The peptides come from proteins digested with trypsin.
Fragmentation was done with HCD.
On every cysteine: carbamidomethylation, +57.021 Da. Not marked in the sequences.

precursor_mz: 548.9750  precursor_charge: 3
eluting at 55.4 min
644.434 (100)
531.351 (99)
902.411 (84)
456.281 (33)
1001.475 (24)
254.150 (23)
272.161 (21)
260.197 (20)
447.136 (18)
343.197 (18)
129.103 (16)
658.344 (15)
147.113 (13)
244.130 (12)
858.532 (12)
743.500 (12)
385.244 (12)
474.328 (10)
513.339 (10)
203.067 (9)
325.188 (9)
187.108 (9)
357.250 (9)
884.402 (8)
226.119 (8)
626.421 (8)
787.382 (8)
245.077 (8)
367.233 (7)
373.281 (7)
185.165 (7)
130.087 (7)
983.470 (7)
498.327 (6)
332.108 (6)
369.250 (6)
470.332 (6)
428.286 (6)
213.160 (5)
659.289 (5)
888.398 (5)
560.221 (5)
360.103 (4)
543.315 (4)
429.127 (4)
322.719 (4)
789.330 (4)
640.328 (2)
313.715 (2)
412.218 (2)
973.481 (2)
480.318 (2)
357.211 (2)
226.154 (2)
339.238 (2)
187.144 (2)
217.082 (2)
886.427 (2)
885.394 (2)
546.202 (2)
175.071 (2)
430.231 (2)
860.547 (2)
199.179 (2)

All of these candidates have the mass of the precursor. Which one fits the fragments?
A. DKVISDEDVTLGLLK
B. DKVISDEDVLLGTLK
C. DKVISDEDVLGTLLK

C
The counts of b and y ions that match are 17 for A, 16 for B and 19 for C.

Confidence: 99%
Assignments: 147.113: y1, 260.197: y2, 373.281: y3, 187.144: y3^2, 474.328: y4, 531.351: y5, 644.434: y6, 322.719: y6^2, 743.500: y7, 858.532: y8, 244.130: b2, 343.197: b3, 456.281: b4, 543.315: b5, 272.161: b5^2, 658.344: b6, 787.382: b7, 902.411: b8, 1001.475: b9, 129.103: y1-18, 130.087: y1-17, 513.339: y5-18, 626.421: y6-18, 313.715: y6-18^2, 226.119: b2-18, 325.188: b3-18, 640.328: b6-18, 884.402: b8-18, 983.470: b9-18, 428.286: a4, 973.481: a9, 175.071: int(SD-28), 185.165: int(VI-28), 203.067: int(SD), 213.160: int(VI), 217.082: int(DE-28), 245.077: int(DE), 332.108: int(SDE), 360.103: int(DED), 385.244: int(LGTL), 447.136: int(SDED)